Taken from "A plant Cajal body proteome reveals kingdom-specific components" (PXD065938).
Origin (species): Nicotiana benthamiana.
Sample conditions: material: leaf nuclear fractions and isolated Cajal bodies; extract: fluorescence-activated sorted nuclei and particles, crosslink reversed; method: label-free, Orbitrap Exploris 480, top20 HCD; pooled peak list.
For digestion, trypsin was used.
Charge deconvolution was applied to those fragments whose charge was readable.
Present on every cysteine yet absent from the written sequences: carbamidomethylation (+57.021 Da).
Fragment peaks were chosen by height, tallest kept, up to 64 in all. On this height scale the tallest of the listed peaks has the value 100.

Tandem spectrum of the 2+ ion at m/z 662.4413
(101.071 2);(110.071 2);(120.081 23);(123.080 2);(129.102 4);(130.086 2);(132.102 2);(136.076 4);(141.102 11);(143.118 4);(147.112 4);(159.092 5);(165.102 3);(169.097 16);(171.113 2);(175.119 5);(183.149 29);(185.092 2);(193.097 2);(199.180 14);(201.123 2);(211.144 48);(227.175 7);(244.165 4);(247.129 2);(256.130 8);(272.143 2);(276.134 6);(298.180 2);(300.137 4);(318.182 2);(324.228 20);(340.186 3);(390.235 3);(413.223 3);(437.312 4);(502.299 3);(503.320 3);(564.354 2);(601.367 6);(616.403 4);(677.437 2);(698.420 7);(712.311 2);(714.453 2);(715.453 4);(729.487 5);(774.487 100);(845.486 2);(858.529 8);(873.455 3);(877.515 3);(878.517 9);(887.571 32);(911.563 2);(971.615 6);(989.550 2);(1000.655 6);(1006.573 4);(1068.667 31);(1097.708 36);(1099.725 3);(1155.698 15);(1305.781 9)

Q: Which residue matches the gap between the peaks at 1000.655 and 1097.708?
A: A residue mass of 97.053, that of proline (P), matches the observed gap of 97.053.

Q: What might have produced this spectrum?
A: LLPIIPLIIYR 99%

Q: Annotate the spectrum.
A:
  774.49 y6
  211.14 int. LP
  1097.71 y9
  887.57 y7
  183.15 int. LP-CO
  324.23 b3
  199.18 a2
  227.18 b2
  1000.66 y8
  175.12 y1
  136.08 imm. Y
  437.31 b4
  503.32 int. LIIY
  677.44 y5
  564.35 y4

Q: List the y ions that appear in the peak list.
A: y1, y4, y5, y6, y7, y8 and y9.